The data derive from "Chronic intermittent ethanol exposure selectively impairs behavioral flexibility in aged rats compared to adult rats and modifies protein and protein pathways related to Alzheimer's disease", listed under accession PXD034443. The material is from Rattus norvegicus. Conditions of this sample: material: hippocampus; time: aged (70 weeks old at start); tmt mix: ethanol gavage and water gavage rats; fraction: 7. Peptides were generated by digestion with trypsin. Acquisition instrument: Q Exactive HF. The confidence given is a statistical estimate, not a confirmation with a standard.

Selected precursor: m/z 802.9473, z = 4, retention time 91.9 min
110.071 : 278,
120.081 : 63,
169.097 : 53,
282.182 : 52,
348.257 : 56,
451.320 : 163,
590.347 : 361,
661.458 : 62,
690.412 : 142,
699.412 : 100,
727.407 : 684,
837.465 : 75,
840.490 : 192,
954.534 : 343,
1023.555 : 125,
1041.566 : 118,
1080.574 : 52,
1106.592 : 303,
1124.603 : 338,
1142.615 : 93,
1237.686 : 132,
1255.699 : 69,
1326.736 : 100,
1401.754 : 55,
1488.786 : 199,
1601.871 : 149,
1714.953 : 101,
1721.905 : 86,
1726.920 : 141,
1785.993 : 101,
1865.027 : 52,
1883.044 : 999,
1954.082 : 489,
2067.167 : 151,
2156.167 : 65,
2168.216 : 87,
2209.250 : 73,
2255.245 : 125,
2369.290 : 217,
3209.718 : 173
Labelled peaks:
- 451.320: y1 +K(+304.21)
- 1401.754: y10
- 1488.786: y11 +S
- 1601.871: y12 +I
- 1714.953: y13 +L
- 1785.993: y14 +A
- 1883.044: y15 +P
- 1954.082: y16 +A
- 2067.167: y17 +I
- 2168.216: y18 +T
- 2255.245: y19 +S
- 2369.290: y20 +N
- 590.347: b3 +(+304.21)-AVD
- 727.407: b4 +H
- 840.490: b5 +I
- 954.534: b6 +N
- 1041.566: b7 +S
- 1142.615: b8 +T
- 1255.699: b9 +I
- 1326.736: b10 +A
- 690.412: y3-H2O
- 1865.027: y15-H2O
- 1023.555: b7-H2O
- 1124.603: b8-H2O
- 1237.686: b9-H2O
- 348.257: a1
- 699.412: a4
- 169.097: int(AP)
- 282.182: int(IAP)
- 110.071: H immonium
Proposed peptide: (+304.21)-AVDHINSTIAPALISSGLSVVEQEK(+304.21) with a sodium ion in place of a proton (+21.982 Da); the site is not settled, probability 0.90
Taxon: Rattus norvegicus